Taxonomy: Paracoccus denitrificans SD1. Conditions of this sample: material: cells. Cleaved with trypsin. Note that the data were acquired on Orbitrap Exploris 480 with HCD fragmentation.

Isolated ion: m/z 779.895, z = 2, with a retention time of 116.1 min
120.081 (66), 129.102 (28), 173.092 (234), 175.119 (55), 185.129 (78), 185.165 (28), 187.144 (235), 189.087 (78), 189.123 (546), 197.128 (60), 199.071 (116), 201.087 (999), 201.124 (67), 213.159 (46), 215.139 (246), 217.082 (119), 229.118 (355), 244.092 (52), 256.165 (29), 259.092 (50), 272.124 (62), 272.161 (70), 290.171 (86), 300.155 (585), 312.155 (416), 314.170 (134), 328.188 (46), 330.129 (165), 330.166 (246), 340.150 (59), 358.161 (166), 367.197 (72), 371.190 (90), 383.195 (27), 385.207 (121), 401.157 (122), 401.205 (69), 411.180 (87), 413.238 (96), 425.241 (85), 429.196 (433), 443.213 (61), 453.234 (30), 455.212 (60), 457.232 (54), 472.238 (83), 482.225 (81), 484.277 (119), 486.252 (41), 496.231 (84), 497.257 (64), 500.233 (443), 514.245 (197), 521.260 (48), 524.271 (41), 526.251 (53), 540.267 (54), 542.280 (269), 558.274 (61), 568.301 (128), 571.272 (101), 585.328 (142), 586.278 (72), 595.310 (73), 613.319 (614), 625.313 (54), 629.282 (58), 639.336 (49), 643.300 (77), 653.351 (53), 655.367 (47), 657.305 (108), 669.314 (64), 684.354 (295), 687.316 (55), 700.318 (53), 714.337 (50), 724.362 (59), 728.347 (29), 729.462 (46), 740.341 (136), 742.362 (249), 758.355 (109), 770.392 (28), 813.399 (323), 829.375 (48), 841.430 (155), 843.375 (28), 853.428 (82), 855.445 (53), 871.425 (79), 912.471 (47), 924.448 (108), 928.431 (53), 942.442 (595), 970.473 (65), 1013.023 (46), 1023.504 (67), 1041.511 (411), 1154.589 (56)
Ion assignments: a2 173.092; int AL 185.129; int VL-CO 185.165; int TL-CO 187.144; int DT-CO 189.087; y2 189.123; int TL-H2O 197.128; int DT-H2O 199.071; b2 201.087; int EV-CO 201.124; int VL 213.159; int TL 215.139; int DT 217.082; int EV 229.118; int ALA 256.165; int EE 259.092; a3 272.161; y3 290.171; b3 300.155; int LDT-H2O 312.155; int EAL 314.170; int VLD 328.188; int AEE 330.129; int LDT 330.166; int EVE-H2O 340.150; int EVE 358.161; int EALA 385.207; a4 401.205; int VEAL 413.238; b4 429.196; int LAEE 443.213; int EVLD 457.232; a5 472.238; b5-H2O 482.225; b5 500.233; a6 585.328; b6-H2O 595.310; b6 613.319; b7 684.354; b8 813.399; b9 942.442; b10-H2O 1023.504; b10 1041.511; b11 1154.589
Ranking:
1) AEVEALAEEVLDTLG, 0.99
Modifications: none | Formula: C67H111N15O27 | Monoisotopic mass: 1557.7774 Da | Protein: Cobyrinic acid a,c-diamide synthase (Pden_1306, A1B1L7) | Residues: 197-211 | Protein's organism: Paracoccus denitrificans